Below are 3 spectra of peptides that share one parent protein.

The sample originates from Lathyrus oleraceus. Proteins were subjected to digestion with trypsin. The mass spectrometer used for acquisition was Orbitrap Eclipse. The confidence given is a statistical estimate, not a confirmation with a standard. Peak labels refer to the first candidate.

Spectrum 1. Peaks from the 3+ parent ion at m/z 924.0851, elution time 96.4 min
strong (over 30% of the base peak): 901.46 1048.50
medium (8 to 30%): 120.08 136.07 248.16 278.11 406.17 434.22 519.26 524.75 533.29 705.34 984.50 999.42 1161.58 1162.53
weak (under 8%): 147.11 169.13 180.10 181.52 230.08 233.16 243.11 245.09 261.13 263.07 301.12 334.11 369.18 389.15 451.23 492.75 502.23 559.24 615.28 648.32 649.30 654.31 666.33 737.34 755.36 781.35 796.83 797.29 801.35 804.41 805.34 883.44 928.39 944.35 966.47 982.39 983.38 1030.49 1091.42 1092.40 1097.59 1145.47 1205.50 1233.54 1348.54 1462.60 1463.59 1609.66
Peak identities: 120.08 = imm(F), 136.07 = imm(Y), 147.11 = y1, 180.10 = y3-H2O++, 230.08 = DN internal, 243.11 = NQ internal, 245.09 = M(+15.99)P internal, 248.16 = y2, 261.13 = IM(+15.99) internal, 263.07 = DM(+15.99) internal, 278.11 = b2, 334.11 = DM(+15.99)A internal, 369.18 = PVGD internal, 389.15 = b3-NH3, 406.17 = b3, 434.22 = y4, 451.23 = y9++, 492.75 = y10-CH4SO++, 502.23 = b4-NH3, 519.26 = b4, 524.75 = y10++, 533.29 = y5, 648.32 = y6, 649.30 = b5-NH3, 666.33 = b5, 705.34 = y7, 781.35 = b6, 804.41 = y8, 901.46 = y9, 928.39 = b7, 982.39 = b8-NH3, 984.50 = y10-CH4SO, 999.42 = b8, 1030.49 = y10-H2O, 1048.50 = y10, 1161.58 = y11, 1348.54 = b11, 1462.60 = b12, 1609.66 = b13
First choice: YNQLFDM(+15.99)AYADNFIM(+15.99)PVGDVGETK
Confidence: high, 99%
Could also be: none close

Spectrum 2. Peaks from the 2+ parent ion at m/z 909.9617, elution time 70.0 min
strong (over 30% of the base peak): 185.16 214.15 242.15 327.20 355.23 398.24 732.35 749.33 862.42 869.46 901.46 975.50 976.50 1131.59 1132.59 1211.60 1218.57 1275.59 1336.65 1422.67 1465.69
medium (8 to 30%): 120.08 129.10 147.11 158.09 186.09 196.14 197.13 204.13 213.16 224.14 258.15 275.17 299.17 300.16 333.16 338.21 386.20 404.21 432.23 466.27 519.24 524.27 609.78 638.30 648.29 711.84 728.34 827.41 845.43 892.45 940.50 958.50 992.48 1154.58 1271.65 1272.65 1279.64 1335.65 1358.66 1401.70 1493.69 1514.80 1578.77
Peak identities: 129.10 = y1-H2O, 147.11 = y1, 214.15 = a2, 224.14 = b2-H2O, 242.15 = b2, 258.15 = y2-NH3, 275.17 = y2, 300.16 = LEG internal, 338.21 = b3-NH3, 355.23 = b3, 386.20 = y3-H2O, 404.21 = y3, 466.27 = b4-H2O, 519.24 = y4, 524.27 = b5-NH3, 648.29 = y5, 728.34 = b7-NH3, 749.33 = y6, 862.42 = y7, 901.46 = precursor-NH3++, 975.50 = y8, 976.50 = y8 M+1, 1131.59 = y10, 1271.65 = y12-CH4SO, 1335.65 = y12
First choice: QLLEGM(+15.99)GVLITEDEQK
Confidence: high, 99%
Could also be: none close
Likely interfering peptide: VINAFGPEM(+15.99)IGENVEGK, 2+, precursor 910.45. Ions: 204.13 = y2, 213.16 = b2, 327.20 = b3, 398.24 = b4, 732.35 = y7, 1218.57 = y11, 1275.59 = y12, 1422.67 = y13, 1493.69 = y14

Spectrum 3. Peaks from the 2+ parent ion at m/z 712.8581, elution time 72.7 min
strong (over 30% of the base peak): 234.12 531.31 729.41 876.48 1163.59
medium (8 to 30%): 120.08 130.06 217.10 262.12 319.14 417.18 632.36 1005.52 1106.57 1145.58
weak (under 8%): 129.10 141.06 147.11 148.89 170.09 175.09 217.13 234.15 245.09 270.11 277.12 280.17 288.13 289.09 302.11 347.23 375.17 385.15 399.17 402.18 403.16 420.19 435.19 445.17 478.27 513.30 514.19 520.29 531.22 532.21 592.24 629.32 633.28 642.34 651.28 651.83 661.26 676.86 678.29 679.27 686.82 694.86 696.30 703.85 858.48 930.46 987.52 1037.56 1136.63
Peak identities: 120.08 = imm(F), 129.10 = y1-H2O, 147.11 = y1, 234.12 = a2, 234.15 = y2, 245.09 = b2-NH3, 262.12 = b2, 277.12 = EF internal, 302.11 = b3-NH3, 319.14 = b3, 347.23 = y3, 402.18 = b4-H2O, 403.16 = b4-NH3, 420.19 = b4, 435.19 = FGTE internal, 513.30 = y5-H2O, 531.22 = b5-H2O, 531.31 = y5, 532.21 = b5-NH3, 632.36 = y6, 678.29 = b6-H2O, 679.27 = b6-NH3, 696.30 = b6, 703.85 = precursor-H2O++, 729.41 = y7, 858.48 = y8-H2O, 876.48 = y8, 987.52 = y9-H2O, 1005.52 = y9, 1106.57 = y10, 1145.58 = y11-H2O, 1163.59 = y11
First choice: NFGTEFPTPSLSK
Confidence: high, 99%
Could also be: none close

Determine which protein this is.
ATP-dependent zinc metalloprotease FTSH 12 (KIW84_044279, A0A9D4XHG0, Pisum sativum).

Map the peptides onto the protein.
NFGTEFPTPSLSK (102-114), YNQLFDMAYADNFIMPVGDVGETK (448-471), QLLEGMGVLITEDEQK (719-734).

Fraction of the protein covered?
53 of the 990 residues, or 5%.